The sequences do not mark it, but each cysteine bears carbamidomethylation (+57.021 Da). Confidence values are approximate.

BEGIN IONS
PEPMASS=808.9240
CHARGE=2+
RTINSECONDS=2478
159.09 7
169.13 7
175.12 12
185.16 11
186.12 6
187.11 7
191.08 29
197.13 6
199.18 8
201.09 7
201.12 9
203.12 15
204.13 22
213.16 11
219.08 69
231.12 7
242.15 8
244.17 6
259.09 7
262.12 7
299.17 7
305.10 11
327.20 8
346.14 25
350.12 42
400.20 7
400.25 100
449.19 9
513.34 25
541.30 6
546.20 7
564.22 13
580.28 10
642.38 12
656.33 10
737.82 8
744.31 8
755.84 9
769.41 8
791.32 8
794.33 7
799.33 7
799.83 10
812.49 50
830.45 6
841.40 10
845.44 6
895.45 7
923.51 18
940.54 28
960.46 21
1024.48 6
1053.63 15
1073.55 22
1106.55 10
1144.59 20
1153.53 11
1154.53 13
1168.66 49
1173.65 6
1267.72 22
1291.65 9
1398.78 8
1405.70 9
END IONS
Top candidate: SMMVDIQGLELPVGK - very strong
Mods: none
Elemental formula: C70H121N17O22S2
Matched intensity: 63%
Backbone bonds with an ion: 10 of 14
Observed mass: 1615.833 Da
Peak labels: PV-CO internal (169.13) | y2-H2O (186.12) | y2-NH3 (187.11) | a2 (191.08) | PV internal (197.13) | MV-CO internal (203.12) | y2 (204.13) | b2 (219.08) | MV internal (231.12) | IQ internal (242.15) | IQG internal (299.17) | MVD internal (346.14) | b3 (350.12) | y4 (400.25) | b4 (449.19) | y5 (513.34) | b5-H2O (546.20) | b5 (564.22) | y6 (642.38) | y8 (812.49) | y9-NH3 (923.51) | y9 (940.54) | y10 (1053.63) | y11 (1168.66) | y12 (1267.72) | y13 (1398.78)

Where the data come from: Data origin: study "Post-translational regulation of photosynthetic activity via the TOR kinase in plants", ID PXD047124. Organism of origin: Nicotiana benthamiana. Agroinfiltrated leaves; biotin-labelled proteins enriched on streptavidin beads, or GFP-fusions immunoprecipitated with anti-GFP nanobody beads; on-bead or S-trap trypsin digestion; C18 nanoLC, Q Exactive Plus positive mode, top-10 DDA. Experimental condition: material: leaf. Proteolysis was carried out with trypsin. Fragment ions were generated by HCD.